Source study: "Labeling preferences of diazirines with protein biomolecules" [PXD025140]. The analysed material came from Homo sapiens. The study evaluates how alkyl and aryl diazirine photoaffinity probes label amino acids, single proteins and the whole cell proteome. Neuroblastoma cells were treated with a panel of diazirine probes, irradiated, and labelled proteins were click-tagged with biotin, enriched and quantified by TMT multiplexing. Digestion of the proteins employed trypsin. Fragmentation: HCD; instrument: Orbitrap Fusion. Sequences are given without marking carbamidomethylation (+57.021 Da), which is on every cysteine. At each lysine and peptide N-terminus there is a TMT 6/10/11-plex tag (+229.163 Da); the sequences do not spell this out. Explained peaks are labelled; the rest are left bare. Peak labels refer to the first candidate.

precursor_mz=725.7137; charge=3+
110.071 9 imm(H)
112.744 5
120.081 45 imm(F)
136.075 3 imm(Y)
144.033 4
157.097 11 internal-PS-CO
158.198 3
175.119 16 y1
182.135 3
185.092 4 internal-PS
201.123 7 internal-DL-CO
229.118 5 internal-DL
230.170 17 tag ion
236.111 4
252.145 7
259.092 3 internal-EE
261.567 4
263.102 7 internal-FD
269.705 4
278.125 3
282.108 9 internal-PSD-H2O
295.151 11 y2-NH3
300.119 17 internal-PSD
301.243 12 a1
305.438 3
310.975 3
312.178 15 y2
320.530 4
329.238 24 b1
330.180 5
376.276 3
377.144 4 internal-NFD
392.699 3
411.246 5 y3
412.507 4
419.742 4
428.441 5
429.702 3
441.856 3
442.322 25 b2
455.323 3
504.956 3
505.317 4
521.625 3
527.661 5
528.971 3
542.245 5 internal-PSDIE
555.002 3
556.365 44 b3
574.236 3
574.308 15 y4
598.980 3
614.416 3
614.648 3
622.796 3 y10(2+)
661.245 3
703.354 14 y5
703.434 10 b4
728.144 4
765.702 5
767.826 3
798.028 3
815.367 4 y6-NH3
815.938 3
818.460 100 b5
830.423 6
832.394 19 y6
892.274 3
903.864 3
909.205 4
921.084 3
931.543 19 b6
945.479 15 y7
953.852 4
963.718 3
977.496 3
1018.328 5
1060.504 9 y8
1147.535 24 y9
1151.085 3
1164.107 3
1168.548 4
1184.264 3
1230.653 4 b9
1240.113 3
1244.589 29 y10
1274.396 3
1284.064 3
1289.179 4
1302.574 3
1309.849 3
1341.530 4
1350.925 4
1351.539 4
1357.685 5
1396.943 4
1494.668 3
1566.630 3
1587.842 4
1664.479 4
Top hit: VINFDLPSDIEEYVHR
Est. probability: 99%
Precursor mass error: -0.8 ppm
Cleavages seen: 15 of 15
Termini: one end was not made by the enzyme